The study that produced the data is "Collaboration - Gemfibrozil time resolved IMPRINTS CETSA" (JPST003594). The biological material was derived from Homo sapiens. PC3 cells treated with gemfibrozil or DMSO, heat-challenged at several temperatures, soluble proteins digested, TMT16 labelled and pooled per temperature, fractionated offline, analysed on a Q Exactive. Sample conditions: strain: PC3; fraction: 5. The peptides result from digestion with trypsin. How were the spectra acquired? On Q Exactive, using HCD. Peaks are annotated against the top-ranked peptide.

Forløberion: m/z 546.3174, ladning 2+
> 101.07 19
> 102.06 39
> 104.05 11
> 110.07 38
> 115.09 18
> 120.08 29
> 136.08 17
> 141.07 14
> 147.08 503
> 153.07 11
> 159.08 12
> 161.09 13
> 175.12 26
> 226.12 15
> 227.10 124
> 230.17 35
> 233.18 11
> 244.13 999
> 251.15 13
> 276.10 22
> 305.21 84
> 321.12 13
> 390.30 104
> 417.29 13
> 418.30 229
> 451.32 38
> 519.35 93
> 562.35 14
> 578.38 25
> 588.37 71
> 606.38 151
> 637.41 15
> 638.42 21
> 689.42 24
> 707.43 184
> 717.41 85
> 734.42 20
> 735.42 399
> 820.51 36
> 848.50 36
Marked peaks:
147.08 y1 +Q
244.13 y2 +P
418.30 b1 +[TMTpro]-I
519.35 b2 +T
606.38 b3 +S
735.42 b4 +E
848.50 b5 +I
226.12 y2-H2O
227.10 y2-NH3
588.37 b3-H2O
717.41 b4-H2O
390.30 a1
578.38 a3
707.43 a4
820.51 a5
101.07 Imm-Q
102.06 Imm-E
305.21 tag ion
First choice: [TMTpro]-ITSEIPQ
Estimated confidence: 0.99
Mods: a TMTpro tag on the N-terminus
Calculated mass: 1090.6195 Da
Precursor error: +0.7 ppm
Explained intensity: 88%
Protein: SAP domain-containing ribonucleoprotein (SARNP, P82979)
Residues: 93-99
Species: Homo sapiens
Neutral mass: 1090.620 Da
Residues whose order the peaks leave open: none